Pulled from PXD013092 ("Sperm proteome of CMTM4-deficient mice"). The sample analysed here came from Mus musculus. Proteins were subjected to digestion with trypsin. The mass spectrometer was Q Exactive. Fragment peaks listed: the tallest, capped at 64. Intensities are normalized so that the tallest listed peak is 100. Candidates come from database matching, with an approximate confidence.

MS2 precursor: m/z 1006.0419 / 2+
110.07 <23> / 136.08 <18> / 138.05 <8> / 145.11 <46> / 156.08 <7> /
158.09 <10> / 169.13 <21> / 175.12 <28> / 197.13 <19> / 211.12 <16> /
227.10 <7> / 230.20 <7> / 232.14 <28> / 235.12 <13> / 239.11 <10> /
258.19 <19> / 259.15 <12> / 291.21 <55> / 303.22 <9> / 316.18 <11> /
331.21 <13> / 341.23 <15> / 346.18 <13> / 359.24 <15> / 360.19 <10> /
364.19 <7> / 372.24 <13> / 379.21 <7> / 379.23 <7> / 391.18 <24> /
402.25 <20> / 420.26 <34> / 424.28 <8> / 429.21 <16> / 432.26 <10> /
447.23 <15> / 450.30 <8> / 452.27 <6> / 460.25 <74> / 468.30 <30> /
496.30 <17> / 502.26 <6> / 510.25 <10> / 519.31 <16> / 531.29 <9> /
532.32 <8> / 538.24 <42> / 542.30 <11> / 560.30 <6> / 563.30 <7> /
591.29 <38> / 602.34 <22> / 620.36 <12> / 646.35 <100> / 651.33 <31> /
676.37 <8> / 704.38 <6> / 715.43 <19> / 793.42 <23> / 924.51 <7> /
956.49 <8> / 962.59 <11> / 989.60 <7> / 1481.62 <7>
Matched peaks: Imm-H = 110.07; Imm-Y = 136.08; whole tag = 145.11; a1 = 230.20; b1 = 258.19; y1 = 291.21; b2-H2O = 341.23; int YSL-H2O = 346.18; b2 = 359.24; int PVY = 360.19; int YSL = 364.19; y2-H2O = 402.25; y2 = 420.26; int PVYS = 447.23; a3 = 468.30; b3 = 496.30; b8-H2O^2 = 519.31; y3-H2O = 531.29; int PVYSL = 560.30; y4 = 646.35; y9-H2O^2 = 651.33; y5 = 793.42; b7-H2O = 924.51; y6 = 956.49
Plausible peptides: {"[iTRAQ4plex]-ITHPVYSLYFPEEK[iTRAQ4plex]": 0.99}
PTMs: an iTRAQ 4-plex tag on the N-terminus and an iTRAQ 4-plex tag on K14 | Elemental formula: C91[13C]6H143N19[15N]2O25 | Precursor mass error: -0.7 ppm | Matched intensity: 47% | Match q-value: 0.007 | Source protein: Translocation protein SEC63 homolog (Sec63, Q8VHE0) | Location: 634-647 | Observed mass: 2010.069 Da | Order taken from the database: P4-L8, P11-E12